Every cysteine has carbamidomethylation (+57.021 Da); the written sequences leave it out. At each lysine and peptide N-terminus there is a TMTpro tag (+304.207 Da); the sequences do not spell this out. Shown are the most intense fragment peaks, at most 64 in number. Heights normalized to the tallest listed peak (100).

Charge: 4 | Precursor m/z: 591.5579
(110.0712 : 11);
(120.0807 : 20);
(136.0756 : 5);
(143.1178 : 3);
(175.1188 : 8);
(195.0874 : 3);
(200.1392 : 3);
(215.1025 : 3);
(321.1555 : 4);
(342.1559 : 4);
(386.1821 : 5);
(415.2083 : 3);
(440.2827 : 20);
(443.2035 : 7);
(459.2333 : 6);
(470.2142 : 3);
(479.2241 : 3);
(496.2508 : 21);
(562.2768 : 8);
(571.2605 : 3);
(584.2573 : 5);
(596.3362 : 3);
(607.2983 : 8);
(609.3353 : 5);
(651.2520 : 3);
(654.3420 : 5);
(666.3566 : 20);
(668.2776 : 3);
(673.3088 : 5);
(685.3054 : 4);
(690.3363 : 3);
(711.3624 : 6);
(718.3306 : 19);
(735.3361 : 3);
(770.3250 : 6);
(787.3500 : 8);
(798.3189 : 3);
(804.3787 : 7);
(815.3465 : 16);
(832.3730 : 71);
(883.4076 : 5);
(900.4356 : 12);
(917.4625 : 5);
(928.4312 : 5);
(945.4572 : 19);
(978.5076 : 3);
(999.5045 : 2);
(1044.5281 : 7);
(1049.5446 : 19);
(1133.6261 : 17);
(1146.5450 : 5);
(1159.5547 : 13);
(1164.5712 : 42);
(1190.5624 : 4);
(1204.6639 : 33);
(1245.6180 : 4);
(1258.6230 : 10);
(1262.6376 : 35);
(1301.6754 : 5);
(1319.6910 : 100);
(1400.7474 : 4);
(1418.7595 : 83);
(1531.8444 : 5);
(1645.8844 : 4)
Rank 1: FTHGFQNIVDAYGIGTYR
How sure: probable
Chemical formula: C103[13C]7H160N26[15N]2O30
Calculated monoisotopic mass: 2362.2031 Da
Error: -0.2 ppm
Explained intensity: 12%
Bonds covered: 4 of 17
From protein: V-type proton ATPase 116 kDa subunit a 1 (Atp6v0a1, P25286)
Measured neutral mass: 2362.202 Da
Residues whose order the peaks leave open: F1-Y12, G15-Y17
Identified fragments:
(110.0712 : 11) <immonium H>;
(120.0807 : 20) <immonium F>;
(136.0756 : 5) <immonium Y>;
(143.1178 : 3) <?>;
(175.1188 : 8) <y1>;
(195.0874 : 3) <?>;
(200.1392 : 3) <?>;
(215.1025 : 3) <?>;
(321.1555 : 4) <y2-NH3>;
(342.1559 : 4) <?>;
(386.1821 : 5) <?>;
(415.2083 : 3) <?>;
(440.2827 : 20) <?>;
(443.2035 : 7) <?>;
(459.2333 : 6) <?>;
(470.2142 : 3) <?>;
(479.2241 : 3) <y4-NH3>;
(496.2508 : 21) <y4>;
(562.2768 : 8) <?>;
(571.2605 : 3) <?>;
(584.2573 : 5) <?>;
(596.3362 : 3) <?>;
(607.2983 : 8) <?>;
(609.3353 : 5) <y5>;
(651.2520 : 3) <?>;
(654.3420 : 5) <?>;
(666.3566 : 20) <y6>;
(668.2776 : 3) <?>;
(673.3088 : 5) <?>;
(685.3054 : 4) <?>;
(690.3363 : 3) <?>;
(711.3624 : 6) <?>;
(718.3306 : 19) <?>;
(735.3361 : 3) <?>;
(770.3250 : 6) <?>;
(787.3500 : 8) <?>;
(798.3189 : 3) <?>;
(804.3787 : 7) <?>;
(815.3465 : 16) <?>;
(832.3730 : 71) <?>;
(883.4076 : 5) <?>;
(900.4356 : 12) <?>;
(917.4625 : 5) <?>;
(928.4312 : 5) <?>;
(945.4572 : 19) <?>;
(978.5076 : 3) <?>;
(999.5045 : 2) <?>;
(1044.5281 : 7) <?>;
(1049.5446 : 19) <?>;
(1133.6261 : 17) <?>;
(1146.5450 : 5) <?>;
(1159.5547 : 13) <?>;
(1164.5712 : 42) <?>;
(1190.5624 : 4) <?>;
(1204.6639 : 33) <?>;
(1245.6180 : 4) <?>;
(1258.6230 : 10) <?>;
(1262.6376 : 35) <?>;
(1301.6754 : 5) <?>;
(1319.6910 : 100) <?>;
(1400.7474 : 4) <?>;
(1418.7595 : 83) <?>;
(1531.8444 : 5) <?>;
(1645.8844 : 4) <?>

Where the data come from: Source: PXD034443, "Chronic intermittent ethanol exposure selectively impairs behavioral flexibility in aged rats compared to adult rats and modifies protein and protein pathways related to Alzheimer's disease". The biological material was derived from Rattus norvegicus. The sample: material: hippocampus; time: young adult (8 weeks old at start); tmt mix: ethanol gavage and water gavage rats; fraction: 17. Digestion enzyme: trypsin. The measurements were made on Q Exactive HF.